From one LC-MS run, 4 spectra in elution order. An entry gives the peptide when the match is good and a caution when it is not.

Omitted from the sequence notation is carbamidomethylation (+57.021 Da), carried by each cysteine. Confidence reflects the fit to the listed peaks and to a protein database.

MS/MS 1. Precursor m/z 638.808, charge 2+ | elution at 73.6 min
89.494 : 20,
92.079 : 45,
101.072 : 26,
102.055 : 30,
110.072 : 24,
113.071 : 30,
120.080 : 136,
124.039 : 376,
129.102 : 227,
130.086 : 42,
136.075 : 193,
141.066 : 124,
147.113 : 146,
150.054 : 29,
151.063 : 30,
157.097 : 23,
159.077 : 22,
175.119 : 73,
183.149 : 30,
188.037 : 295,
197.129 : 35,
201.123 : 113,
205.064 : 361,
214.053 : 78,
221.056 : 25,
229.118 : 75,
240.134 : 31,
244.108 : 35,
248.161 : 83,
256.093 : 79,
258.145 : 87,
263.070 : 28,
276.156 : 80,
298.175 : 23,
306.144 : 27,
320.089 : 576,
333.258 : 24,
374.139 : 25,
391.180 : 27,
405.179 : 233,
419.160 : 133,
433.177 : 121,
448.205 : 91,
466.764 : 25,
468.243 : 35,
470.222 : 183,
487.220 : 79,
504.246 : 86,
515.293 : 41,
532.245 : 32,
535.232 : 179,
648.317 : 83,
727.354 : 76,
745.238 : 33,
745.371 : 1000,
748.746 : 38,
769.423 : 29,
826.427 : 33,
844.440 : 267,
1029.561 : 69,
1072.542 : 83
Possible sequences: no reliable match

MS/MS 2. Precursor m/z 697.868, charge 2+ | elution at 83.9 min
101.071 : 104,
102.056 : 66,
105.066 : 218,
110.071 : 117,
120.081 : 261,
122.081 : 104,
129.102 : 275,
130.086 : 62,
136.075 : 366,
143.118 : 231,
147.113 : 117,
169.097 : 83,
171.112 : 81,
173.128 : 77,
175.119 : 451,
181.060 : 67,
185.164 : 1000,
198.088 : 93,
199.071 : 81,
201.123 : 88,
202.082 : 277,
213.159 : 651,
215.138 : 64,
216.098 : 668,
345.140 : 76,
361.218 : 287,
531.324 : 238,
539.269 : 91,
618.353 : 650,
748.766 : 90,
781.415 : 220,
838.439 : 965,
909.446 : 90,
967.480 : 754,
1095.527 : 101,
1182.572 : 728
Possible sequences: not identified

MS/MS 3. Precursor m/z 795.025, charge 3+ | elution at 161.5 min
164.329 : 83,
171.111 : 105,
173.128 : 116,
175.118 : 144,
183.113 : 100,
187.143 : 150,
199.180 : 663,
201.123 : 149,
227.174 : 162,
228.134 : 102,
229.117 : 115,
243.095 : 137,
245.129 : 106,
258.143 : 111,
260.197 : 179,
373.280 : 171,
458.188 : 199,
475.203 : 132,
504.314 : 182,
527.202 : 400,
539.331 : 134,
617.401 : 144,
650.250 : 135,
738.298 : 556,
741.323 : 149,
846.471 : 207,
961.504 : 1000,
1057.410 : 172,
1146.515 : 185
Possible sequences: not identified

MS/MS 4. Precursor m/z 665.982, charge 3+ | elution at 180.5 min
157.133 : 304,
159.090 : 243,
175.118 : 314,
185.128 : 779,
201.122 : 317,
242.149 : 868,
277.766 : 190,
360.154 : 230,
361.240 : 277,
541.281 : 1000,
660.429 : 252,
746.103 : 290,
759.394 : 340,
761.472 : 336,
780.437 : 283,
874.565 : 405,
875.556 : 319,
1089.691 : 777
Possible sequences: none found

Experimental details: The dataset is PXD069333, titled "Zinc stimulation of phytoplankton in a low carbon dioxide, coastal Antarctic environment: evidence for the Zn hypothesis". Shipboard incubation experiments with natural coastal Antarctic phytoplankton communities tested whether zinc, iron and vitamin B12 limit growth. Seawater was amended with iron, zinc, B12, combinations, or the iron chelator desferrioxamine B, and the biomass was analysed by metaproteomics to detect zinc and iron stress proteins. Digestion protease: trypsin. MS used: Orbitrap Fusion.